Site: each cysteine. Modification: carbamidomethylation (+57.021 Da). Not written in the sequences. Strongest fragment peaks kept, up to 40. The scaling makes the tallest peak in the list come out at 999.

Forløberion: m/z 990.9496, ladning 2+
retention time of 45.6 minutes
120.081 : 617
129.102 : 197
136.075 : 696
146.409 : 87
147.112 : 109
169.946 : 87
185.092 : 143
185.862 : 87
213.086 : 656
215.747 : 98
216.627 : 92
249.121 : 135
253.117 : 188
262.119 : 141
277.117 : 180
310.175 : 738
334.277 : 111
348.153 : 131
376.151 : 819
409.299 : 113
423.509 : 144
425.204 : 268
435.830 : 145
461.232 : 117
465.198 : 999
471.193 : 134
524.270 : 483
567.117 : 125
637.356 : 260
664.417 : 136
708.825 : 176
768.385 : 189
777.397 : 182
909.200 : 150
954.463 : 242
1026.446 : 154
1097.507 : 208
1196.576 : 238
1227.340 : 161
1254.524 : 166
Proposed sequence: FNSGTYNNQWMIVDYK isolated at M+1 60% or FNSGTYN(+0.98)NQWMIVDYK 25% or something else 15%
The extra dalton could be deamidation or an isotope peak.
Species: Homo sapiens
Identified fragments (top candidate):
120.081 : 617 = immonium F
129.102 : 197 = y1-H2O
136.075 : 696 = immonium Y
146.409 : 87 = none
147.112 : 109 = y1
169.946 : 87 = none
185.092 : 143 = none
185.862 : 87 = none
213.086 : 656 = none
215.747 : 98 = none
216.627 : 92 = none
249.121 : 135 = none
253.117 : 188 = none
262.119 : 141 = b2
277.117 : 180 = none
310.175 : 738 = y2
334.277 : 111 = none
348.153 : 131 = none
376.151 : 819 = none
409.299 : 113 = none
423.509 : 144 = none
425.204 : 268 = y3
435.830 : 145 = none
461.232 : 117 = none
465.198 : 999 = none
471.193 : 134 = none
524.270 : 483 = y4
567.117 : 125 = none
637.356 : 260 = y5
664.417 : 136 = none
708.825 : 176 = none
768.385 : 189 = y6
777.397 : 182 = none
909.200 : 150 = none
954.463 : 242 = y7
1026.446 : 154 = b9
1097.507 : 208 = none
1196.576 : 238 = y9
1227.340 : 161 = none
1254.524 : 166 = none

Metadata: The sample derives from Homo sapiens. The protease here was trypsin. The data were collected using HCD fragmentation.